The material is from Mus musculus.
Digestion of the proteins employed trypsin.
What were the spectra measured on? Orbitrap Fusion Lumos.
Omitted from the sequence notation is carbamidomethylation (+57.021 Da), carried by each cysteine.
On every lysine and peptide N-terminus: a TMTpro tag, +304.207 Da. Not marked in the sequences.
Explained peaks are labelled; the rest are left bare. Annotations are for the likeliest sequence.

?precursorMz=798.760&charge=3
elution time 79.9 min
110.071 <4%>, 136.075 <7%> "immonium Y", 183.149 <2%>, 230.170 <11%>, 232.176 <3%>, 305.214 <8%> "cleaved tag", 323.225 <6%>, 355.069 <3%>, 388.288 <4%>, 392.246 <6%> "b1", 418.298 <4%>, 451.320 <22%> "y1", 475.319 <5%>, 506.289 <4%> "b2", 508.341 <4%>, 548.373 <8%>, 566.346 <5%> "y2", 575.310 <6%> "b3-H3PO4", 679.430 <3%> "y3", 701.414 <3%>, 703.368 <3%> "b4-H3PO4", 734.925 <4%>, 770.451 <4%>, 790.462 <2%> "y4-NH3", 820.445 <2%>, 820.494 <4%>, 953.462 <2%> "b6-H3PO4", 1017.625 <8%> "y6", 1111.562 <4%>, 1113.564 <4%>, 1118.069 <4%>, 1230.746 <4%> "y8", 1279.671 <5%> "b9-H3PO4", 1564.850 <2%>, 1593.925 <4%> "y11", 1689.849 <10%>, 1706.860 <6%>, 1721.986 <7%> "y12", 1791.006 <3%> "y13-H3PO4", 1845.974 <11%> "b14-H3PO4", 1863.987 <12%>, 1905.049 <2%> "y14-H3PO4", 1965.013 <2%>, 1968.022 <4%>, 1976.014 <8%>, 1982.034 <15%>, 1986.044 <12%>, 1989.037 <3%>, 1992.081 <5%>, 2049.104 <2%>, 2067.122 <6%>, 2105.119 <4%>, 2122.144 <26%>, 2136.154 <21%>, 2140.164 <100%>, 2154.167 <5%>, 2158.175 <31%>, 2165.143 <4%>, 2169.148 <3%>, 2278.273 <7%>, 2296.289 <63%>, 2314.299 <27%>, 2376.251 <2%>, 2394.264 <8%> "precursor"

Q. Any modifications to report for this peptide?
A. Yes. The peptide carries the following: phosphorylation on S3.

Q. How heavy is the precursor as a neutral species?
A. 2393.258 Da, i.e. (m/z − 1.00728) × 3.

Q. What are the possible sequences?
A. SNS(ph)QSYIGRPIQLDK
Estimated confidence: fairly confident
Next best: SNSQS(ph)YIGRPIQLDK, doubtful

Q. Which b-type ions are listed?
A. b1 and b2.

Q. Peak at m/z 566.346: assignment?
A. The m/z 566.346 peak is y2, meaning the last 2 residues (DK), charge 1+.

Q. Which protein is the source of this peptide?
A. Serine/threonine-protein kinase D1 (Prkd1, Q62101), residues 253 to 267.

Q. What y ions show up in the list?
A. y1, y2, y3, y6, y8, y11 and y12.